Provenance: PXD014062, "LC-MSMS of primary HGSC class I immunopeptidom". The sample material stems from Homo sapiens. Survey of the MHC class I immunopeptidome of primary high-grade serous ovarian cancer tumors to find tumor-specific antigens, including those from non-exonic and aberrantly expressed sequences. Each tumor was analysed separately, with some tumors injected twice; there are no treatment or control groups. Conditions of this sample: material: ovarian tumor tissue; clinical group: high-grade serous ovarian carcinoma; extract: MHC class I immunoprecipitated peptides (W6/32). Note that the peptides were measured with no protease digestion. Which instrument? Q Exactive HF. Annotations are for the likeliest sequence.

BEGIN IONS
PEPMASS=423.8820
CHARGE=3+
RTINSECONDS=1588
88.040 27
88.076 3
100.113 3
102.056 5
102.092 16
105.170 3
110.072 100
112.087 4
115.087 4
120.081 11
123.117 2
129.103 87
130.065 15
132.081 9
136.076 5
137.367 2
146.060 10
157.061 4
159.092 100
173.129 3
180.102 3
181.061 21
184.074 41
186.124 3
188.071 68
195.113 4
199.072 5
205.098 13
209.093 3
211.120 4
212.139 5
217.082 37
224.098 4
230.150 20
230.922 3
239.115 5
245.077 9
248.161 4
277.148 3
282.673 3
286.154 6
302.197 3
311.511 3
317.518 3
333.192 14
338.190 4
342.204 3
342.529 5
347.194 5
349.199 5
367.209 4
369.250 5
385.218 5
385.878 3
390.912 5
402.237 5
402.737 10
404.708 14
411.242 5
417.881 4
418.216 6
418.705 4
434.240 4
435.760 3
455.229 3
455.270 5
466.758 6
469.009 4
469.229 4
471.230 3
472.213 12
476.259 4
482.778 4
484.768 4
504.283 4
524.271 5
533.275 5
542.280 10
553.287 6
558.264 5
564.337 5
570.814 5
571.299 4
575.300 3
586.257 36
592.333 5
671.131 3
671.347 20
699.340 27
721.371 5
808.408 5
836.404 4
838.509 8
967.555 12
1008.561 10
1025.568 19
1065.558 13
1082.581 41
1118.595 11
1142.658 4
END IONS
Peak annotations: 88.040: a1 | 102.056: imm. E | 110.072: imm. H | 112.087: imm. R-NH3 | 159.092: imm. W | 205.098: y1 | 211.120: internal HT-CO | 212.139: internal TK-H2O | 217.082: a2 | 230.150: internal TK | 239.115: internal HT | 245.077: b2 | 277.148: y4-H2O(2+) | 286.154: y4(2+) | 333.192: y2 | 342.529: y8(3+) | 349.199: internal HTK-H2O | 367.209: internal HTK | 417.881: precursor-H2O(3+) | 418.216: precursor-H2O(3+) M+1 | 418.705: b7(2+) | 434.240: y3 | 455.270: internal ARNL | 469.229: b8(2+) | 471.230: internal EARN | 472.213: b4 | 504.283: y8-H2O(2+) | 524.271: b9-H2O(2+) | 533.275: b9(2+) | 553.287: y4-H2O | 558.264: a5 | 571.299: y4 | 586.257: b5 | 671.347: a6 | 699.340: b6 | 808.408: a7 | 836.404: b7 | 1025.568: y8
ID: DEARNLHTKW (99%)
Modified residues: none
Calculated mass: 1268.6262 Da
Backbone bonds with an ion: 7 of 9
Taxon: Homo sapiens
Order not shown by the fragments: D1-E2, A3-R4